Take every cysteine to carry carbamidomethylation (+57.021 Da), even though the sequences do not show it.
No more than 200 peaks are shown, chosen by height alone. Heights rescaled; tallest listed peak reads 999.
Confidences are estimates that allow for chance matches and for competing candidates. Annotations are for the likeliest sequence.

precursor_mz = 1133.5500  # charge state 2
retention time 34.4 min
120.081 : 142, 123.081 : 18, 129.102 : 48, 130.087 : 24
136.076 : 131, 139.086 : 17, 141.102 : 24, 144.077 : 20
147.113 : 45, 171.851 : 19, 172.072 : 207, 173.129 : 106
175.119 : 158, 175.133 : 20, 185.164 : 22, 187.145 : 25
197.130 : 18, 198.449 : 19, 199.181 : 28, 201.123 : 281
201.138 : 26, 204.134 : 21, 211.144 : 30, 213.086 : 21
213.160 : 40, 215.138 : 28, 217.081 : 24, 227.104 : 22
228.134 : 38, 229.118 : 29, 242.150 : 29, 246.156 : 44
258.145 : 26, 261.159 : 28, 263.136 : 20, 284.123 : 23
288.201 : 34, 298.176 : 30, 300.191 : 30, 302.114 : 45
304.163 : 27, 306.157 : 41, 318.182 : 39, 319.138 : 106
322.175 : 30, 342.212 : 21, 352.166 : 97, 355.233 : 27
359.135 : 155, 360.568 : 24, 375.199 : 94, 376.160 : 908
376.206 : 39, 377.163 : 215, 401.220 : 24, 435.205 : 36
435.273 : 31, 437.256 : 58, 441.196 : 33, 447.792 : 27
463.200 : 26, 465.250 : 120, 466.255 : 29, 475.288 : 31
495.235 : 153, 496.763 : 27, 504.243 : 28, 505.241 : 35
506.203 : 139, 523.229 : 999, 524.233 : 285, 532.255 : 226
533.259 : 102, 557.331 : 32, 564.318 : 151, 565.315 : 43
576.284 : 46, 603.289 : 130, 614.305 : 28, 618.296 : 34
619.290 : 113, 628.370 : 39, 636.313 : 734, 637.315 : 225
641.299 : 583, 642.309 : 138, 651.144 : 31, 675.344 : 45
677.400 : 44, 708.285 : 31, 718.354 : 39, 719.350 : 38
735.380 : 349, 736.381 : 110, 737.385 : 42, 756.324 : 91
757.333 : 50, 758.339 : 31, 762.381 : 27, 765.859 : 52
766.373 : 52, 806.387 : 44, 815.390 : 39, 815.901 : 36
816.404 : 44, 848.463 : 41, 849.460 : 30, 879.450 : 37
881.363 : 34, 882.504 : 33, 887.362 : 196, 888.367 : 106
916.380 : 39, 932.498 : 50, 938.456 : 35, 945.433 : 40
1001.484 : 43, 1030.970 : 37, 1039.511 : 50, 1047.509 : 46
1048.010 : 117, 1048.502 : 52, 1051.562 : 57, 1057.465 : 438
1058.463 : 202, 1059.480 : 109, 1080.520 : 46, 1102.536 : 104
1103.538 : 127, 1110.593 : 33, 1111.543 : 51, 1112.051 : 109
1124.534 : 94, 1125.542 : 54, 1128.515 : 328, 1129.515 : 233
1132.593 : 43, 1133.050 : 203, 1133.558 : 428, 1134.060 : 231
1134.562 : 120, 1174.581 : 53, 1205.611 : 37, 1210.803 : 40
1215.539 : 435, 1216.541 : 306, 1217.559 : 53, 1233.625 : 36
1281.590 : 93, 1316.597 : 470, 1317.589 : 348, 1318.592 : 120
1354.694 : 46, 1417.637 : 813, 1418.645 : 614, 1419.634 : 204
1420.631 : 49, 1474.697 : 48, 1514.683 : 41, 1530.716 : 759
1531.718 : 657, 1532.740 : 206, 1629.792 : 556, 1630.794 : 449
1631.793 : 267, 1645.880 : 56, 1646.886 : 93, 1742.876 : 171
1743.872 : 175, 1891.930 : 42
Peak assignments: 523.229 [b4], 376.160 [b3], 1417.637 [y13], 1530.716 [y14], 636.313 [b5], 1531.718 [y14 13C], 1418.645 [y13 13C], 641.299 [y5], 1629.792 [y15], 1316.597 [y12], 1630.794 [y15 13C], 1057.465 [y9], 1215.539 [y11], 1133.558 [p++ 13C], 735.380 [b6], 1317.589 [y12 13C], 1128.515 [y10], 1216.541 [y11 13C], 524.233 [b4 13C], 1631.793 [y15 13C2], 1129.515 [y10 13C], 1134.060 [p++ 13C2], 637.315 [b5 13C], 377.163 [b3 13C], 172.072 [b1], 1133.050 [p++], 1058.463 [y9 13C], 887.362 [y7], 1743.872 [y16 13C], 1742.876 [y16], 175.119 [y1], 359.135 [b3-NH3], 495.235 [a4], 120.081 [F immonium], 506.203 [b4-NH3], 465.250 [FGFI internal], 1134.562 [p++ 13C3], 1318.592 [y12 13C2], 1048.010 [y19++ 13C], 619.290 [b5-NH3], 736.381 [b6 13C], 888.367 [y7 13C], 319.138 [b2], 352.166 [FGF internal], 375.199 [y3], 1124.534 [p-NH3++], 756.324 [y6], 765.859 [y14++], 932.498 [b8-NH3], 757.333 [y6 13C], 1047.509 [y19++], 302.114 [b2-NH3], 806.387 [y15-H2O++], 246.156 [y2], 1001.484 [b18-H2O++], 737.385 [b6 13C2], 848.463 [b7], 213.160 [IV internal], 718.354 [b6-NH3], 815.390 [y15++], 318.182 [GFI internal], 376.206 [y3 13C], 618.296 [b5-H2O], 758.339 [y6 13C2], 849.460 [b7 13C], 242.150 [AGI internal], 466.255 [FGFI internal 13C], 261.159 [FI internal], 504.243 [y4], 215.138 [LT internal], 187.145 [LT-CO internal], 185.164 [IV-CO internal], 144.077 [a1]
Sequences that fit:
1) (+43.01)-QFGFIVLTTSAGIMDHEEAR picked at isotope +1 (prob. 0.90)
Formula: C99H153N27O32S; Calculated monoisotopic mass: 2264.0896 Da; Matched intensity: 75%; Cleavages seen: 18 of 19; Stretches of unproven order: G12-I13

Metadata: The analysed material came from Homo sapiens. Recorded for this sample: run type: fraction series; strain: HEK293; material: cells; fraction: 05. Proteins were proteolysed with trypsin. Which fragmentation method? HCD.